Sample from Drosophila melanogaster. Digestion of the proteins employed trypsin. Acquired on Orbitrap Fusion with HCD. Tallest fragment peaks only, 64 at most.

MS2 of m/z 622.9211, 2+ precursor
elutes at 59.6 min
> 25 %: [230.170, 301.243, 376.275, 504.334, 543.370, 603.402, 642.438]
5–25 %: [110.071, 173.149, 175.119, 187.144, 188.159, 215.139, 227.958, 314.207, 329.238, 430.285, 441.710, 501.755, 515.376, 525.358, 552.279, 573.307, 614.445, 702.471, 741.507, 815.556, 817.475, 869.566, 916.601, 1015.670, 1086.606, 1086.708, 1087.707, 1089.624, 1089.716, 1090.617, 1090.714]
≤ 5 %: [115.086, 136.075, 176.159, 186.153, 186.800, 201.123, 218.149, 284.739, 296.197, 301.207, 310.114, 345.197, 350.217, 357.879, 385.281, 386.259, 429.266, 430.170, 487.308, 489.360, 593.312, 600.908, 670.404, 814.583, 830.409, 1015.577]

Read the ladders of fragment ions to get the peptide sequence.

The neutral mass of the precursor (m/z 622.9211, 2+) is 1243.828 Da.

Reading from the C-terminal end, the y series starts at water plus a proton (19.018):
y1 376.275: +357.257 = K(+229.16)
y2 504.334: +128.059 = Q
y3 603.402: +99.068 = V
y4 702.471: +99.069 = V
y5 815.556: +113.085 = L/I
y6 916.601: +101.045 = T
Subtracting the last y ion from MH+: 328.23 = V with the terminal +229.16

b ladder, starting at 1.007 for a proton, read from the N-terminus:
b1 329.238: +328.231 = V with the terminal +229.16
b2 430.285: +101.047 = T
b3 543.370: +113.085 = L/I
b4 642.438: +99.068 = V
b5 741.507: +99.069 = V
b6 869.566: +128.059 = Q
From the final b ion to the full peptide (MH+, water subtracted): 357.26 = K(+229.16)

This spectrum was matched to [TMT6plex]-VTLVVQK[TMT6plex], which has a computed mass of 1243.827 Da. Caveat: nothing in these steps tells L from I.

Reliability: firm
Fragment annotation: {"y1+": 376.275, "y2+": 504.334, "y3+": 603.402, "y4+": 702.471, "y5+": 815.556, "y6+": 916.601, "b1+": 329.238, "b2+": 430.285, "b3+": 543.370, "b4+": 642.438, "b5+": 741.507, "b6+": 869.566, "y2-NH3+": 487.308, "b3-H2O+": 525.358, "a1+": 301.243, "a3+": 515.376, "a4+": 614.445, "int. TL-CO": 187.144, "int. TL": 215.139, "int. TLV-H2O": 296.197, "int. TLV": 314.207, "cleaved tag": 230.170}